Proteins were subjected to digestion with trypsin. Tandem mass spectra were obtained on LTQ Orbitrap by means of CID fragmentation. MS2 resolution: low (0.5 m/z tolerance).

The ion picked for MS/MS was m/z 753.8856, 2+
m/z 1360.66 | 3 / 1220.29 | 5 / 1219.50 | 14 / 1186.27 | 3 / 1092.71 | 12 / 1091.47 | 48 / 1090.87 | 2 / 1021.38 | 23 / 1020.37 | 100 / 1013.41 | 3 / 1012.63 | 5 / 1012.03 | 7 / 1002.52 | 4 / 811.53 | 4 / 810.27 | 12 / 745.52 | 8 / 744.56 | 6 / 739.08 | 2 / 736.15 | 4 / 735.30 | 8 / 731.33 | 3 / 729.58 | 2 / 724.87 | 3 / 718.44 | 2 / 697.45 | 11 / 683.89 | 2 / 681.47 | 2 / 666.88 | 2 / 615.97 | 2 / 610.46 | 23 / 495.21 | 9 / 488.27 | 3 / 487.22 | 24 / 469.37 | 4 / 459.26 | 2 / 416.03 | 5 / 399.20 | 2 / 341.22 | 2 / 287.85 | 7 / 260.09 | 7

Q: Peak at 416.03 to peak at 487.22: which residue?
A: The distance between the peaks is 71.19, which fits the residue mass of alanine (A), 71.04.

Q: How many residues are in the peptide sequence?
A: The peptide is 13 residues long.

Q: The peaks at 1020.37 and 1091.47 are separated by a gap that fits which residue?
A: The residue mass of alanine (A) is 71.04, which matches the gap of 71.10.

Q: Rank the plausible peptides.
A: C[Propionamide]LKAPILSDSSC[Propionamide]K
Conf.: 99%

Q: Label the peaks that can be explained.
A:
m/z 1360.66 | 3 b(12) / 1220.29 | 5 ? / 1219.50 | 14 y(11) / 1186.27 | 3 ? / 1092.71 | 12 ? / 1091.47 | 48 y(10) / 1090.87 | 2 ? / 1021.38 | 23 y(9) iso1 / 1020.37 | 100 y(9) / 1013.41 | 3 ? / 1012.63 | 5 b(9) / 1012.03 | 7 ? / 1002.52 | 4 y(9)-H2O / 811.53 | 4 ? / 810.27 | 12 y(7) / 745.52 | 8 ? / 744.56 | 6 ? / 739.08 | 2 ? / 736.15 | 4 ? / 735.30 | 8 ? / 731.33 | 3 ? / 729.58 | 2 ? / 724.87 | 3 ? / 718.44 | 2 ? / 697.45 | 11 b(6) / 683.89 | 2 ? / 681.47 | 2 ? / 666.88 | 2 ? / 615.97 | 2 ? / 610.46 | 23 y(11)^2+ or y(5) / 495.21 | 9 y(4) / 488.27 | 3 b(4) iso1 / 487.22 | 24 b(4) / 469.37 | 4 b(4)-H2O / 459.26 | 2 a(4) / 416.03 | 5 b(3) / 399.20 | 2 b(3)-NH3 / 341.22 | 2 ? / 287.85 | 7 ? / 260.09 | 7 a(2)

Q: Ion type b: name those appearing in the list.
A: b3, b4, b6, b9 and b12.

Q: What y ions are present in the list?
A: y4, y7, y9, y10 and y11.